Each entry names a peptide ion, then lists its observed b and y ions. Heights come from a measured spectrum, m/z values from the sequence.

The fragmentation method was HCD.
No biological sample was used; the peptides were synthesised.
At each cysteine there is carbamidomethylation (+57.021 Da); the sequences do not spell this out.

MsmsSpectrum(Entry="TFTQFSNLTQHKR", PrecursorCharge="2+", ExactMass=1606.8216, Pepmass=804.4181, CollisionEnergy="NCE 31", mass_to_charge=[175.119,249.123,303.214,350.171,440.273,478.230,492.273,565.807,568.331,625.298,629.836,669.379,680.360,753.894,782.463,896.506,939.457,983.538,1130.607,1258.665,1305.622,1359.713,1433.717], i=[31,54,18,14,27,9,3,15,21,8,16,45,82,13,23,34,4,100,91,29,2,25,7], ann=["y1","b2","y2","b3","y3","b4","y8++","y9++","y4","b5","y10++","y5","y11++","y12++","y6","y7","b8","y8","y9","y10","b11","y11","b12"])

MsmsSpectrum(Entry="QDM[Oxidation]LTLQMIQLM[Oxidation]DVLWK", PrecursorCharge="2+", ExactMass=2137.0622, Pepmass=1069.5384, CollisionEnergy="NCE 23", mass_to_charge=[147.113,333.192,391.128,446.276,605.260,660.372,718.344,807.407,846.403,920.491,977.443,1048.550,1090.527,1161.634,1292.674,1420.733,1533.817,1634.865], i=[10,57,8,53,30,13,28,25,15,46,11,100,46,67,66,59,11,10], ann=["y1","y2","b3","y3","b5","y5","b6","y6","b7","y7","b8","y8","b9","y9","y10","y11","y12","y13"])

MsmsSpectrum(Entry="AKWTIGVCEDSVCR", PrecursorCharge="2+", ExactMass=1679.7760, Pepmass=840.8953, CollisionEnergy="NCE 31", mass_to_charge=[175.119,200.139,335.150,386.219,434.218,463.179,487.266,521.250,597.766,600.350,636.277,657.372,741.329,756.440,765.320,805.377,925.350,1024.419,1081.440,1160.541,1194.524,1295.572,1481.651,1506.672], i=[7,22,3,16,2,1,12,18,4,13,7,1,7,7,5,7,36,16,100,3,34,38,21,1], ann=["y1","b2","y2","b3","y3","y7++","b4","y4","y10++","b5","y5","b6","y12++","b7","y6","y13++","y7","y8","y9","b10","y10","y11","y12","b13"])

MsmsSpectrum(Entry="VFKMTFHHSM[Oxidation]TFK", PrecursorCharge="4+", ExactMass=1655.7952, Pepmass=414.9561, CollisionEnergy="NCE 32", mass_to_charge=[147.113,247.144,294.181,383.681,395.229,452.211,506.280,519.916,525.745,542.264,558.276,576.269,629.296,641.789,705.836,766.355,903.414,1050.483], i=[100,7,45,32,22,37,6,7,19,13,5,26,46,63,13,54,14,6], ann=["y1","b2","y2","y6++","y3","y7++","b4","y12+++","y8++","y4","b9++","y9++","y5","y10++","y11++","y6","y7","y8"])

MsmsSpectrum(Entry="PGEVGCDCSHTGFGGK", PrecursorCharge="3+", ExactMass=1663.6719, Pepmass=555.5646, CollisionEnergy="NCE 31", mass_to_charge=[131.081,147.113,155.081,204.134,261.156,284.124,352.180,383.193,395.696,408.224,440.214,465.246,475.711,533.225,566.293,600.245,600.724,613.240,629.235,641.751,691.285,703.352,715.272,755.806,759.790,784.317,790.384,875.302,950.415,962.334,1065.442,1225.472,1282.494,1381.562], i=[1,15,39,9,21,64,6,25,4,7,3,23,14,9,33,4,3,15,4,100,52,12,7,14,6,64,11,2,7,3,12,2,11,1], ann=["y3++","y1","b2","y2","y3","b3","y7++","b4","y8++","y4","b5","y5","y9++","y10++","y6","b6","b11++","y11++","b12++","y12++","y13++","y7","b7","y14++","b15++","y15++","y8","b8","y9","b9","y10","y11","y12","y13"])

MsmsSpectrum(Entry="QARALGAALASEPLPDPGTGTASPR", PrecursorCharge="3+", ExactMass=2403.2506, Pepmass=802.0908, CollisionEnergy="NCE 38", mass_to_charge=[175.119,272.172,370.214,422.220,426.756,430.241,588.310,668.384,689.358,739.421,746.379,843.432,852.505,923.542,958.459,1010.574,1055.512,1139.617,1265.648], i=[15,4,9,16,5,5,8,10,5,39,9,100,11,9,5,7,19,19,12], ann=["y1","y2","b8++","y9++","b9++","y4","y6","b7","y7","b8","y8","y9","b9","b10","y10","b11","y11","b12","y13"])

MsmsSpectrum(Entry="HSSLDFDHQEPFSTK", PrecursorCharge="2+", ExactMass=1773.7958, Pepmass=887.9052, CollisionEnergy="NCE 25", mass_to_charge=[225.098,248.160,312.130,335.193,425.214,540.241,579.314,687.310,708.356,764.329,775.860,802.337,814.852,819.376,836.415,939.396,973.474,1067.454,1088.501,1196.497,1235.569,1350.596,1550.712], i=[47,9,6,12,6,50,100,8,23,8,43,64,28,80,19,10,68,24,11,54,35,12,26], ann=["b2","y2","b3","y3","b4","b5","y5","b6","y6","b13++","y13++","b7","b14++","y14++","y7","b8","y8","b9","y9","b10","y10","y11","y13"])

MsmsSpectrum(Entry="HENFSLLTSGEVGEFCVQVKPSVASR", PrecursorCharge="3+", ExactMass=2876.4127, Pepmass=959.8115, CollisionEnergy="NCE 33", mass_to_charge=[175.119,262.151,267.109,333.188,372.722,381.152,471.738,519.289,528.220,535.819,615.252,615.835,616.341,689.369,728.336,744.436,782.401,841.420,843.505,896.457,924.967,942.468,968.483,971.563,1019.007,1029.500,1070.632,1075.549,1086.521,1215.564,1230.662,1314.632,1371.654,1377.731,1500.697,1506.773,1563.795,1647.765,1662.863,1935.959], i=[8,3,25,9,5,8,2,3,11,4,10,3,100,5,17,40,6,27,23,4,5,9,3,35,6,2,20,3,3,17,16,7,4,12,5,4,13,3,4,3], ann=["y1","y2","b2","y3","y7++","b3","b8++","y5","b4","y10++","b5","y11++","y6","y12++","b6","y7","y14++","b7","y8","y16++","y17++","b8","y18++","y9","y19++","b9","y10","y20++","b10","b11","y11","b12","b13","y12","b14","y13","y14","b15","y15","y18"])

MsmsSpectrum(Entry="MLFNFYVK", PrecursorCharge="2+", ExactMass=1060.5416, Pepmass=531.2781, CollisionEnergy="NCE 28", mass_to_charge=[147.113,245.132,246.181,392.200,409.245,465.758,556.313,670.356,817.424,930.508], i=[32,26,7,3,6,5,12,22,100,38], ann=["y1","b2","y2","b3","y3","y7++","y4","y5","y6","y7"])

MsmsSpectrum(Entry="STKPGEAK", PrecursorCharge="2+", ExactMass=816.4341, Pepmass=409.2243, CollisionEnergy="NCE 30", mass_to_charge=[147.113,189.087,218.150,315.184,501.267,600.299,629.362], i=[40,15,24,14,100,13,19], ann=["y1","b2","y2","y6++","y5","b6","y6"])